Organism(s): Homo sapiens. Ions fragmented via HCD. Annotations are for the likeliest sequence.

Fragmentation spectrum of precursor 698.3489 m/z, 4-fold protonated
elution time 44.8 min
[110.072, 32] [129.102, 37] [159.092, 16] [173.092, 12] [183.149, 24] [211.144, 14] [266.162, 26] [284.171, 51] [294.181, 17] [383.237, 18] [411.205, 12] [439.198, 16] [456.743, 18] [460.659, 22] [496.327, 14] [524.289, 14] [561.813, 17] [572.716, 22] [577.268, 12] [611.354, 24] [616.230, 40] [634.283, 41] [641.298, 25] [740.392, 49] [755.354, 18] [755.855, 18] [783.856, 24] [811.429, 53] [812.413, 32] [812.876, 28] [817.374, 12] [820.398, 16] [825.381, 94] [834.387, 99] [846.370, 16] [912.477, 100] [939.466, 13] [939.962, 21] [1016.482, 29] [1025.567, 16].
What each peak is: 110.072 (imm H) | 129.102 (y_1-H2O) | 173.092 (int(TA)) | 183.149 (int(PL-CO)) | 211.144 (int(PL)) | 266.162 (y_2-H2O) | 284.171 (y_2) | 383.237 (y_3) | 456.743 (y_8^2) | 496.327 (y_4) | 561.813 (y_10^2) | 577.268 (b_10^2) | 611.354 (y_5) | 634.283 (b_5) | 641.298 (b_11^2) | 740.392 (y_6) | 755.354 (b_13^2) | 755.855 (b_13^2 isotope) | 783.856 (b_14^2) | 811.429 (y_7) | 825.381 (b_15-H2O^2) | 834.387 (b_15^2) | 846.370 (b_7) | 912.477 (y_8) | 939.466 (b_17^2) | 939.962 (b_17^2 isotope) | 1016.482 (b_9) | 1025.567 (y_9)
Match: KFQDDPDGLHQLDGTPLTAEDIVHK picked at isotope +1
Reliability: 0.90
Elemental formula: C122H189N33O42
Intensity explained: 79%
Cleavages seen: 16 of 24
Neutral mass: 2789.366 Da (M+1 peak)